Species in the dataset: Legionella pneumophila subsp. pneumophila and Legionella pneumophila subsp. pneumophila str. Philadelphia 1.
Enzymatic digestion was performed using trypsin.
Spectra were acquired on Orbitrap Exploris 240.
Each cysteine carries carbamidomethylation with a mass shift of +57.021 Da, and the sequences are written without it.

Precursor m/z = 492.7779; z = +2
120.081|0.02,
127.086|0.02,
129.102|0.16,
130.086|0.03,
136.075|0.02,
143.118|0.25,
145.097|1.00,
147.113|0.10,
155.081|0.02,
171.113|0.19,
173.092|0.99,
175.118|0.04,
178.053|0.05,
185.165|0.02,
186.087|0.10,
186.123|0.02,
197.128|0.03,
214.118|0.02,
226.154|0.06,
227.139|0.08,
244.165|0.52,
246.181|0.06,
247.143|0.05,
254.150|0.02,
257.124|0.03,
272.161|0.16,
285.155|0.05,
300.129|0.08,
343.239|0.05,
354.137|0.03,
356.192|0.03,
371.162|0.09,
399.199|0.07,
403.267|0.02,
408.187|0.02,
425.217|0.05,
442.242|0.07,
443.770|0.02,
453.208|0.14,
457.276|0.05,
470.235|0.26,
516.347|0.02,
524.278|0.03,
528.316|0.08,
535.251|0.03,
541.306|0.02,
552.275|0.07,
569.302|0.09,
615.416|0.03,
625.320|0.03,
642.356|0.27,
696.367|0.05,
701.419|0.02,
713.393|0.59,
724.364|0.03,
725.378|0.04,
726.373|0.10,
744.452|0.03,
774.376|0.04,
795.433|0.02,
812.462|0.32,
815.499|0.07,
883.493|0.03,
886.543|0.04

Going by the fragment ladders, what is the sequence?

Precursor neutral mass is 983.541 Da (m/z 492.7779, charge state 2+).

y-ion series, C-terminus onward, starting at 19.018 (water plus a proton):
y1 147.113: +128.095 = K
y2 244.165: +97.052 = P
y4 457.276: +213.111 = perhaps G + R, or N + V (order unknown)
y5 528.316: +71.040 = A
y6 642.356: +114.040 = N
y7 713.393: +71.037 = A
y8 812.462: +99.069 = V
y9 883.493: +71.031 = A
How far from the last y ion to MH+? 101.06 = T

b series | from N-terminus | start H+ (1.007):
b2 173.092: +172.085 = perhaps A + T (order unknown)
b3 272.161: +99.069 = V

So far the sequence reads TAVANA<213.111>PK, with masses in place of the unread parts.

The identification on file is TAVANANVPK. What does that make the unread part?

NV accounts for the 213.111 gap (calc. 213.111).
Calculated mass 983.540 Da; observed 983.541 Da.

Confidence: 99%
Assignments:
y1	147.113
y2	244.165
y4	457.276
y5	528.316
y6	642.356
y7	713.393
y8	812.462
y9	883.493
b2	173.092
b3	272.161
y1-18	129.102
y1-17	130.086
y2-18	226.154
y2-17	227.139
y7-17	696.367
y8-17	795.433
b2-18	155.081
b3-18	254.150
b8-17	724.364
a2	145.097
int AV-28	143.118
int AV	171.113
int AN	186.087
int NV-28	186.123
int VP	197.128
int NV	214.118
int ANA	257.124
int VAN	285.155
int NAN	300.129
int AVAN	356.192
int NANV	399.199